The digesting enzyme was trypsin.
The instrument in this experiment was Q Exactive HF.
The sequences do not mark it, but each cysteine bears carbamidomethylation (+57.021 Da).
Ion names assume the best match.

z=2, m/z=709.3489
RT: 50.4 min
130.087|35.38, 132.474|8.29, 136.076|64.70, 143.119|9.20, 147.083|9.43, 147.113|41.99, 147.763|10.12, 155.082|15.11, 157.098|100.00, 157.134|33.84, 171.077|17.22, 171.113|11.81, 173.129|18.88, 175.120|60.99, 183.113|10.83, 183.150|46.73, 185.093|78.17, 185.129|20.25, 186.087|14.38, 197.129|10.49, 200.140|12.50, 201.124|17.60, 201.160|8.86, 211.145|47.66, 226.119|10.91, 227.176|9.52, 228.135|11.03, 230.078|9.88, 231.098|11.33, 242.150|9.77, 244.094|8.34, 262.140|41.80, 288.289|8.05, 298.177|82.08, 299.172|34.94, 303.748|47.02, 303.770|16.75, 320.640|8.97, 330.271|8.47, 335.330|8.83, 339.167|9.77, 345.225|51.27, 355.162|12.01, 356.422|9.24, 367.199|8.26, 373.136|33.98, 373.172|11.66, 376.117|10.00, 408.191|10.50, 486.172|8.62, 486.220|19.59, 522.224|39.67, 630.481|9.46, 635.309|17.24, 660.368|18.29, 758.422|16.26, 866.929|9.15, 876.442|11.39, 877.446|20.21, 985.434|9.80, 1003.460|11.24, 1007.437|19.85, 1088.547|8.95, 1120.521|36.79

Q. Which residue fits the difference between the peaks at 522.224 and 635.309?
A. The gap equals 113.085 and corresponds to leucine or isoleucine (L/I), which has a residue mass of 113.084.

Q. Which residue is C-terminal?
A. Residue: lysine (K).

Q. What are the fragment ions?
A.
147.113 y1 +K
262.140 y2 +D
522.224 y4 +ME
635.309 y5 +L
1007.437 y8 +DQE
1120.521 y9 +L
185.093 b2 +SP
298.177 b3 +L
130.087 y1-NH3
373.172 y3-H2O
157.098 a2
373.136 internal DQE
376.117 internal MED
486.220 internal LDQE

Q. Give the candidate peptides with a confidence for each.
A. SPLLDQELMEDK
Confidence: 99%
Looks chimeric with: IANLQTDLSDGLR, charge 2, m/z 708.38; its peaks: y1 175.120, b2 185.129, b3 299.172, y3 345.225, y6 660.368, y8 876.442